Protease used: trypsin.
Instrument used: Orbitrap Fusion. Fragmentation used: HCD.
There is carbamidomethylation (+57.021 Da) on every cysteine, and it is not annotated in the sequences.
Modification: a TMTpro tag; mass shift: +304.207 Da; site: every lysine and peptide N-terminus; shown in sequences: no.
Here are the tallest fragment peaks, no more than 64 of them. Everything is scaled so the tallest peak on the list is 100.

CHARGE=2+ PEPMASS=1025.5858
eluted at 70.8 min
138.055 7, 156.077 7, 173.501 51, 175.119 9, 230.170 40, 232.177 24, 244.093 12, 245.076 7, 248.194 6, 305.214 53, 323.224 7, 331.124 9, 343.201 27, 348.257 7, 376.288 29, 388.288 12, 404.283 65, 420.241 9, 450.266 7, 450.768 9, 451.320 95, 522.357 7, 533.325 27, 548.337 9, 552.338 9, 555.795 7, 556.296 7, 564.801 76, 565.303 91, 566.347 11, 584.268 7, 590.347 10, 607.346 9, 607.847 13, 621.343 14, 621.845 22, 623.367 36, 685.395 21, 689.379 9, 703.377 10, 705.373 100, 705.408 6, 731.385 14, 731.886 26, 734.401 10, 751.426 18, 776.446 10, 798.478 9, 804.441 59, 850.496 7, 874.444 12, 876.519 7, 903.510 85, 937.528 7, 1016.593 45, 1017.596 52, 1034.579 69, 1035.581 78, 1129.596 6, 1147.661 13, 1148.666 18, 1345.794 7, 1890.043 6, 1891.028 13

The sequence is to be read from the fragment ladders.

From precursor m/z 1025.5858 and charge 2+, the neutral mass comes to 2049.157 Da.

y ladder from the C-terminus, baseline water + proton = 19.018:
y1 451.320: +432.302 = K(+304.21)
y2 566.347: +115.027 = D
y3 623.367: +57.020 = G
y4 751.426: +128.059 = Q
y5 850.496: +99.070 = V
y6 937.528: +87.032 = S
y7 1034.579: +97.051 = P
y8 1147.661: +113.082 = L/I
y10 1345.794: +198.133 = possibly V + V
Going from the last y ion to the whole peptide (MH+): 704.37 = unidentified residues

b ladder, starting at 1.007 for a proton, read from the N-terminus:
b1 404.283: +403.276 = V with the terminal +304.21
b2 533.325: +129.042 = E
b3 590.347: +57.022 = G
b4 705.373: +115.026 = D
b5 804.441: +99.068 = V
b6 903.510: +99.069 = V
b7 1016.593: +113.083 = L/I

The peptide VEGDVVLPSVQGDK is the match, with a theoretical mass of 2049.160 Da. The steps do not tell L from I, so the letters chosen there are not shown by the ladders.

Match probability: 99%
Identified fragments: y1 +K (451.320); y2 +D (566.347); y3 +G (623.367); y4 +Q (751.426); y5 +V (850.496); y6 +S (937.528); y7 +P (1034.579); y8 +L (1147.661); y10 +VV (1345.794); b1 +V (404.283); b2 +E (533.325); b3 +G (590.347); b4 +D (705.373); b5 +V (804.441); b6 +V (903.510); b7 +L (1016.593); y2-H2O (548.337); y4-NH3 (734.401); a1 (376.288); a5 (776.446); int PSVQGD (584.268); tag ion (305.214); b7 isotope (1017.596); y7 isotope (1035.581); y8 isotope (1148.666)